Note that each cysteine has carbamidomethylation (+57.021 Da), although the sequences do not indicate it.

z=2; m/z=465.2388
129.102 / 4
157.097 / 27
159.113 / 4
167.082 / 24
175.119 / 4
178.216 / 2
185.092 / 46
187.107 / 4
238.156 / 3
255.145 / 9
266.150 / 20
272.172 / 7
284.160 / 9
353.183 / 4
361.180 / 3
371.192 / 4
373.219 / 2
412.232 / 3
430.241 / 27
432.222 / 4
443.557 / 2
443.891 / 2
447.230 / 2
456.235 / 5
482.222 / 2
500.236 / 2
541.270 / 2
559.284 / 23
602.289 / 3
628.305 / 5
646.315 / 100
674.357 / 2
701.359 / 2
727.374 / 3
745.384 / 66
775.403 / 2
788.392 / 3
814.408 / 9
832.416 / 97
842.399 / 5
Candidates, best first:
1. PSVSEGTPR (secure)
Mods: none | Molecular formula: C38H64N12O15 | Precursor error: +1.8 ppm | Bonds covered: 8 of 8 | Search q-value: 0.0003 | Observed mass: 928.463 Da | Specificity: one end was not made by the enzyme | Residues whose order the peaks leave open: none
Annotated peaks:
m/z 157.10: a2
m/z 159.11: int SV-28
m/z 167.08: b2-18
m/z 175.12: y1
m/z 185.09: b2
m/z 187.11: int SV
m/z 255.15: y2-17
m/z 266.15: b3-18
m/z 272.17: y2
m/z 284.16: b3
m/z 353.18: b4-18
m/z 371.19: b4
m/z 373.22: y3
m/z 412.23: y4-18
m/z 430.24: y4
m/z 456.24: prec-18^2
m/z 482.22: b5-18
m/z 500.24: b5
m/z 541.27: y5-18
m/z 559.28: y5
m/z 628.31: y6-18
m/z 646.32: y6
m/z 727.37: y7-18
m/z 745.38: y7
m/z 814.41: y8-18
m/z 832.42: y8

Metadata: Sample details: run type: standard; material: synthetic tryptic peptide pool. Acquired on Orbitrap Fusion ETD with HCD. Sample: chemically synthesised peptides.